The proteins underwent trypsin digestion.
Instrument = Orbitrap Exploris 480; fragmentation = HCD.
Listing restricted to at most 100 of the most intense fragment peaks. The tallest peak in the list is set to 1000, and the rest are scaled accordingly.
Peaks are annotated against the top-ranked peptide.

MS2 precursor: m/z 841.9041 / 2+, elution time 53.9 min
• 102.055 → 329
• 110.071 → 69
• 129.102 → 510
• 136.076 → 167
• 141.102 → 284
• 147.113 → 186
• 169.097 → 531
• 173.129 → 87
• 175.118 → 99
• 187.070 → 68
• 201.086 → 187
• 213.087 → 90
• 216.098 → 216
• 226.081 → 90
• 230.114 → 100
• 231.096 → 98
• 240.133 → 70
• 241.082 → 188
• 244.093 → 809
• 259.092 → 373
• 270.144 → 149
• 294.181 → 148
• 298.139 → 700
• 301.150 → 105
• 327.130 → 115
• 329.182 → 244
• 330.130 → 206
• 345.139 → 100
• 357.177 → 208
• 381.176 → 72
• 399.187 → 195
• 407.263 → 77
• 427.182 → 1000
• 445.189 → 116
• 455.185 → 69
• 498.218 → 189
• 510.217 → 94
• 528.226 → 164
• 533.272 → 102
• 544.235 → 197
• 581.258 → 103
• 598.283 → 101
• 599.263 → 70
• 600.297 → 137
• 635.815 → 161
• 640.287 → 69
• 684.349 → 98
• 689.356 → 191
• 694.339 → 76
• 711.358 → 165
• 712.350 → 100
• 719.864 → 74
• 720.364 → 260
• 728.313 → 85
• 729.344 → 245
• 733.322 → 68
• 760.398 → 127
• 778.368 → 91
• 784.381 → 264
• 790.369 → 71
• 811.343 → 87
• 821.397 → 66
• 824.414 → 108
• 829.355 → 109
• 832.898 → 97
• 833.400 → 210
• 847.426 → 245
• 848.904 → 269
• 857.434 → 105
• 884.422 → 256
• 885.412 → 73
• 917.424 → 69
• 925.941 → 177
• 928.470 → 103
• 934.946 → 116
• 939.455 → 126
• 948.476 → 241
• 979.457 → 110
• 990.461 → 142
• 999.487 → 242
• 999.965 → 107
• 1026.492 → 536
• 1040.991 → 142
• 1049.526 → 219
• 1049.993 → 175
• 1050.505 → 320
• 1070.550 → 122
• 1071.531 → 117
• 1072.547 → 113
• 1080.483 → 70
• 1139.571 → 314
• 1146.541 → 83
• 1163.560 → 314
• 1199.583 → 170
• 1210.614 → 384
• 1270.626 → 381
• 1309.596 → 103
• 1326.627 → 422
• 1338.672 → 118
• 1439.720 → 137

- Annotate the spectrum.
  * 147.113 = y1 +K
* 294.181 = y2 +F
* 407.263 = y3 +L
* 939.455 = y7
* 1026.492 = y8 +S
* 1139.571 = y9 +L
* 1210.614 = y10 +A
* 1338.672 = y11 +Q
* 1439.720 = y12 +T
* 720.364 = y12++
* 244.093 = b2 +NE
* 345.139 = b3 +T
* 544.235 = b5 +QA
* 129.102 = y1-H2O
* 711.358 = y12-H2O++
* 226.081 = b2-H2O
* 327.130 = b3-H2O
* 455.185 = b4-H2O
* 640.287 = b6-NH3
* 216.098 = a2
* 832.898 = precursor-H2O++
* 833.400 = precursor-NH3++
* 301.150 = internal TQA
* 102.055 = Imm-E

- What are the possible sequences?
  NETQALSC[Carbamidomethyl]DEKLFK, secure, 99%

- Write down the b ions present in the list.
  b2, b3 and b5.